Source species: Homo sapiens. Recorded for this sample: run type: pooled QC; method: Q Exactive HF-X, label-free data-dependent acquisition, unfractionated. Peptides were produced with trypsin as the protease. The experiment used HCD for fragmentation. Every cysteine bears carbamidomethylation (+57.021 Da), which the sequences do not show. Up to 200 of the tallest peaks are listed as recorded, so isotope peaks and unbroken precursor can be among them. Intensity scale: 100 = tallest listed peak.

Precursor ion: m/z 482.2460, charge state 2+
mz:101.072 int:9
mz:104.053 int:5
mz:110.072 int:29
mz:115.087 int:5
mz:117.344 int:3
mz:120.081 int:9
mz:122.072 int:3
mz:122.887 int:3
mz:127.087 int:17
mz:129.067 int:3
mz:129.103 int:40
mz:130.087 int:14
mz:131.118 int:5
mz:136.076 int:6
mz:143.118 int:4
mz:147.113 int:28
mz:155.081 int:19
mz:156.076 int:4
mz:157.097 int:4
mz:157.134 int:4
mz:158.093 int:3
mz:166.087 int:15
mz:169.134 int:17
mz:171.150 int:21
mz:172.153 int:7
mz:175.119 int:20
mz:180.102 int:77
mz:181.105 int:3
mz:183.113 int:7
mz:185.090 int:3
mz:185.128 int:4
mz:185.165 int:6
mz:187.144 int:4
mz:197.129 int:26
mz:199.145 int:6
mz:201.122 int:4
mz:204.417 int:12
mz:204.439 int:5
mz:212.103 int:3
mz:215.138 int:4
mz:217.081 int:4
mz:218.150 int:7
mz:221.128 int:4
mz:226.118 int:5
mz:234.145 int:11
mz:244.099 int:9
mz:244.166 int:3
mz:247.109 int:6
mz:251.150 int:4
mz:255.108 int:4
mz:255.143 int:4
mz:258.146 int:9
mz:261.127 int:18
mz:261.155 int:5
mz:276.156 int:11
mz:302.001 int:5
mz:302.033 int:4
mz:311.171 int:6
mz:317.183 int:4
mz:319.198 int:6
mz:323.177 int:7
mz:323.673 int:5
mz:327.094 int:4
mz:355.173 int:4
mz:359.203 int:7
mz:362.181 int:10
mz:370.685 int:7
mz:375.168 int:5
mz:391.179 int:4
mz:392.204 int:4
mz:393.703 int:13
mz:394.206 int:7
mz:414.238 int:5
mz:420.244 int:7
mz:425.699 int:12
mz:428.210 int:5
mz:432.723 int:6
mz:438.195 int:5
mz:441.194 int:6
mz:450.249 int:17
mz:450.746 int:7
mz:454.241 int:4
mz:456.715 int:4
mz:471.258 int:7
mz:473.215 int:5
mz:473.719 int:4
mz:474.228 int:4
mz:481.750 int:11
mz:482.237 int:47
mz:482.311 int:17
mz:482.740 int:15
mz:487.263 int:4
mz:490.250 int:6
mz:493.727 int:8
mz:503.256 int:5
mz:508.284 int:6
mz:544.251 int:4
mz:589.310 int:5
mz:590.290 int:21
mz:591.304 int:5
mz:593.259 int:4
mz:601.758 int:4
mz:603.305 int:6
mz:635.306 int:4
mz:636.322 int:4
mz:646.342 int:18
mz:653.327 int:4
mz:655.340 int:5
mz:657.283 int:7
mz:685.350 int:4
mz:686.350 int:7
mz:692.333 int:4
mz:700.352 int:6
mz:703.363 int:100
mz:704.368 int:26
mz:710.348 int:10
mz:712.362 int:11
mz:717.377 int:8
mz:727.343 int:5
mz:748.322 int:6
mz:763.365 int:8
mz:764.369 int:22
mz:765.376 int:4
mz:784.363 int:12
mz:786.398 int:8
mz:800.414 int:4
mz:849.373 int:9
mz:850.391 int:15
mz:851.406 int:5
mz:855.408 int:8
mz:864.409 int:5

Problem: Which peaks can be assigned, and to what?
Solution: y1 +K = 147.113, y2 +A = 218.150, y3 +T = 319.198, y4 +T = 420.244, y6 +PE = 646.342, y6++ = 323.673, y7 +G = 703.363, y8 +M(+15.99) = 850.391, y8++ = 425.699, b2 +LM(+15.99) = 261.127, b5 +GPE = 544.251, y1-H2O = 129.103, y1-NH3 = 130.087, y2-NH3 = 201.122, y7-H2O = 685.350, y8-CH4SO = 786.398, y8-CH4SO++ = 393.703, b2-CH4SO = 197.129, immonium M = 104.053, y8-CH4SO++ 13C = 394.206, y7 13C = 704.368

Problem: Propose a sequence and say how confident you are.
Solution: LM(+15.99)GPETTAK, 99%

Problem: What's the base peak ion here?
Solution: m/z 703.363 is labelled y7, which refers to the last 7 residues (GPETTAK), charge 1+.

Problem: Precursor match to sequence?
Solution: The error is +3.3 ppm, given a calculated m/z of 482.2444.

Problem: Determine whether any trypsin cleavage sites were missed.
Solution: It has none.